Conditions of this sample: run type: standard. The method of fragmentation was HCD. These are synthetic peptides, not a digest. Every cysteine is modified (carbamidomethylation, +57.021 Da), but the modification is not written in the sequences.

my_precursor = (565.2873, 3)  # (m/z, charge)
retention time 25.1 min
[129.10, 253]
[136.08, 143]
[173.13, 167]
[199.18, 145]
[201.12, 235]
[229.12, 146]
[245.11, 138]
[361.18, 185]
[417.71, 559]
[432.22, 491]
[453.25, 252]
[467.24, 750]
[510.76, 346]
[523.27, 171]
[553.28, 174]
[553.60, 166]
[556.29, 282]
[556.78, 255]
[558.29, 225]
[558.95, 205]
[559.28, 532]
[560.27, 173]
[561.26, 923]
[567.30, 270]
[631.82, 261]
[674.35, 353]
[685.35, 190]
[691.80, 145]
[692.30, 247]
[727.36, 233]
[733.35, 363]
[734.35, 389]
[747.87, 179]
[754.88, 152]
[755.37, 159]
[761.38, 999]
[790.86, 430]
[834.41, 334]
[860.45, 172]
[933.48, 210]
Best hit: AKAHDPDVVSLEAADR - 99%
PTMs: none | Calculated mass: 1692.8431 Da | Precursor mass error: -1.8 ppm | Measured neutral mass: 1692.840 Da | Residues the ladder does not order: A1-K2, A3-D5, P6-V8, A14-R16
Interpreted peaks:
[129.10, 253] ?
[136.08, 143] ?
[173.13, 167] SL-CO internal
[199.18, 145] ?
[201.12, 235] SL internal
[229.12, 146] ?
[245.11, 138] ?
[361.18, 185] y3
[417.71, 559] b8^2
[432.22, 491] y4
[453.25, 252] ?
[467.24, 750] b9^2
[510.76, 346] b10^2
[523.27, 171] b5
[553.28, 174] ?
[553.60, 166] ?
[556.29, 282] ?
[556.78, 255] ?
[558.29, 225] b11-H2O^2
[558.95, 205] ?
[559.28, 532] prec-H2O^3
[560.27, 173] ?
[561.26, 923] y5
[567.30, 270] b11^2
[631.82, 261] b12^2
[674.35, 353] y6
[685.35, 190] ?
[691.80, 145] ?
[692.30, 247] ?
[727.36, 233] ?
[733.35, 363] ?
[734.35, 389] ?
[747.87, 179] y14^2
[754.88, 152] ?
[755.37, 159] ?
[761.38, 999] y7
[790.86, 430] ?
[834.41, 334] b8
[860.45, 172] y8
[933.48, 210] b9